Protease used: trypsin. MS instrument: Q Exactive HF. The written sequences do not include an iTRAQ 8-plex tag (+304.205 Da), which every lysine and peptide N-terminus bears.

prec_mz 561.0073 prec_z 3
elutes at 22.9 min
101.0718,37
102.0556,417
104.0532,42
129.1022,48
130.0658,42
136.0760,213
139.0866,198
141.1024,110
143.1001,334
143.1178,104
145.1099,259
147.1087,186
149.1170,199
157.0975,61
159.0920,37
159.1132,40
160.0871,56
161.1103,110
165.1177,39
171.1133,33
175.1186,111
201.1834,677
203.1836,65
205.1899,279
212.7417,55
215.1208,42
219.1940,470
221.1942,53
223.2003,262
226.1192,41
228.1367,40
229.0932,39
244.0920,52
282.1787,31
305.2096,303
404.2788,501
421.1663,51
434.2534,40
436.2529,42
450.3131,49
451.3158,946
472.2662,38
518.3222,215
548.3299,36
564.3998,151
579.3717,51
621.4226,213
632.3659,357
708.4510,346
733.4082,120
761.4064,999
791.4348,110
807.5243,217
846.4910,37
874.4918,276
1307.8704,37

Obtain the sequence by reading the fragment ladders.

Since the precursor at m/z 561.0073 has charge 3+, its neutral mass is 1680.000 Da.

y ions read from the C-terminal end; the starting point is water plus a proton (19.018):
y1 451.3158: +432.2980 = K(+304.21)
y2 564.3998: +113.0840 = L/I
y3 621.4226: +57.0228 = G
y4 708.4510: +87.0284 = S
y5 807.5243: +99.0733 = V
Subtract the last y ion from the whole peptide (MH+): 873.48 = residues left unassigned

b ions in order from the N-terminus, measured from a proton (1.007):
b1 404.2788: +403.2715 = V with the terminal +304.21
b2 518.3222: +114.0434 = N
b3 632.3659: +114.0437 = N
b4 761.4064: +129.0405 = E
b5 874.4918: +113.0854 = L/I

Assigned peptide VNNEIVSGLK, theoretical mass 1680.003 Da. The mass differences alone cannot distinguish L from I.

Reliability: 99%
Ion assignments: 102.0556 = imm E, 143.1178 = int(GL-CO), 171.1133 = int(GL), 229.0932 = int(NN), 244.0920 = int(NE), 305.2096 = tag ion, 404.2788 = b1, 451.3158 = y1, 518.3222 = b2, 564.3998 = y2, 621.4226 = y3, 632.3659 = b3, 708.4510 = y4, 733.4082 = a4, 761.4064 = b4, 807.5243 = y5, 846.4910 = a5, 874.4918 = b5